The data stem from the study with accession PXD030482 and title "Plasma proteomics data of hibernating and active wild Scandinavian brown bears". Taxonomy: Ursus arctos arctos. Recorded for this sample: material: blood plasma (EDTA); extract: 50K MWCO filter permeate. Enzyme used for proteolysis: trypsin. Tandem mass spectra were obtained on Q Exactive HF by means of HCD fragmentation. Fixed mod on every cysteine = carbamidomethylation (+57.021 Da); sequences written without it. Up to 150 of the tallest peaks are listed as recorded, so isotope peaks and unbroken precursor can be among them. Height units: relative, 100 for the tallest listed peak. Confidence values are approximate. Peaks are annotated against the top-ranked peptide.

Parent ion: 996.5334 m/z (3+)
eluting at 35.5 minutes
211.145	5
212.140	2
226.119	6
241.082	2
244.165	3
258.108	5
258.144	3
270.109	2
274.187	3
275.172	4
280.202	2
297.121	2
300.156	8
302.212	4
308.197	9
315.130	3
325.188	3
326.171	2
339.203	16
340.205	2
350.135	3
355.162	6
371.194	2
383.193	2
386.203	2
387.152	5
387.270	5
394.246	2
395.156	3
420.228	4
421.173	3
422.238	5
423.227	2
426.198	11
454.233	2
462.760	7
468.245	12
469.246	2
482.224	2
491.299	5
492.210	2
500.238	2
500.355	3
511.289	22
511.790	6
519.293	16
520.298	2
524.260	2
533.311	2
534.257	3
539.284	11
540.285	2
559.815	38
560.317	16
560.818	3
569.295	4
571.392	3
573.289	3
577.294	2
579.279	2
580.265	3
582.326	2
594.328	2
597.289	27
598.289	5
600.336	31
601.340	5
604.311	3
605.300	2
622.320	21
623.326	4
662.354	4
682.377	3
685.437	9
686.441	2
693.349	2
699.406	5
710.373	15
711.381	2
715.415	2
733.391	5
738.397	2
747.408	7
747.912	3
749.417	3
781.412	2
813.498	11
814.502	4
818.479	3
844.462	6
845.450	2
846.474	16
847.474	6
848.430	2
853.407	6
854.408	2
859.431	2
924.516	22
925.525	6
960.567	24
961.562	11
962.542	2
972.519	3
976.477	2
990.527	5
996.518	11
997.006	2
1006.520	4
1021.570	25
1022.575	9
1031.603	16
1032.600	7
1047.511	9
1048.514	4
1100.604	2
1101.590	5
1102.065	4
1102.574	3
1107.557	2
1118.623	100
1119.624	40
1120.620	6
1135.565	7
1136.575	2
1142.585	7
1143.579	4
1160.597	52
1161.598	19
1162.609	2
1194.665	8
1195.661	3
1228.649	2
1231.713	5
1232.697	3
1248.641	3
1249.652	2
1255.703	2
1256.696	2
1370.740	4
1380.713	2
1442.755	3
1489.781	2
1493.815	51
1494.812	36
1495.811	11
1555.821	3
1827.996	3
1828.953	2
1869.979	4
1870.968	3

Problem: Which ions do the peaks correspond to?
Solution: y2 +QK 275.172, y5 +PVE 600.336, y6 +V 699.406, y8 +PQ 924.516, y8^2 462.760, y9 +P 1021.570, y9^2 511.289, y10 +P 1118.623, y10^2 559.815, y11 +L 1231.713, y13 +EE 1489.781, y16 +PLQ 1827.996, b3 +QAD 315.130, b6 +PPL 622.320, b9 +PQE 976.477, b10 +A 1047.511, b11 +I 1160.597, b13 +PL 1370.740, b17 1869.979, y2-NH3 258.144, y3-H2O 386.203, y5-H2O 582.326, y6-NH3 682.377, y10-H2O 1100.604, y10-NH3 1101.590, b3-H2O 297.121, b4-NH3 395.156, b5-NH3 492.210, b6-H2O 604.311, b6-NH3 605.300, b11-H2O 1142.585, a6 594.328, precursor-H2O^3 990.527, internal PL 211.145, internal PQ 226.119, internal QE 258.108, internal PPL 308.197, internal PQV 325.188, internal PVE 326.171, internal LPQ 339.203, internal PQE 355.162, internal LQE 371.194, internal QEE 387.152, internal PPPQ 420.228, internal PPQV 422.238, internal DPPL 423.227, internal PQEA 426.198, internal PVEQ 454.233, internal LPQE 468.245, internal LQEE 500.238, internal PPPQV 519.293, internal PPLPQ 533.311, internal PQEAI 539.284, internal PLQEE 597.289, internal PPLPQE 662.354, internal PLQEEL 710.373, internal LPQ 13C 340.205, internal LPQE 13C 469.246, y9^2 13C 511.790, internal PPPQV 13C 520.298, internal PQEAI 13C 540.285, y10^2 13C 560.317, y10^2 13C2 560.818, internal PLQEE 13C 598.289, y5 13C 601.340, b6 13C 623.326, internal PLQEEL 13C 711.381, y8 13C 925.525, y9 13C 1022.575, b10 13C 1048.514, y10 13C 1119.624, y10 13C2 1120.620, b11-H2O 13C 1143.579, b11 13C 1161.598, b11 13C2 1162.609, b17 13C 1870.968

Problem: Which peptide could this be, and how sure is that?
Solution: QADPPLPQEAIPLQEELPPPQVPVEQK
Confidence: confident
Runners-up: nothing close

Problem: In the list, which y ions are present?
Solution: y2, y5, y6, y8, y9, y10, y11, y13 and y16.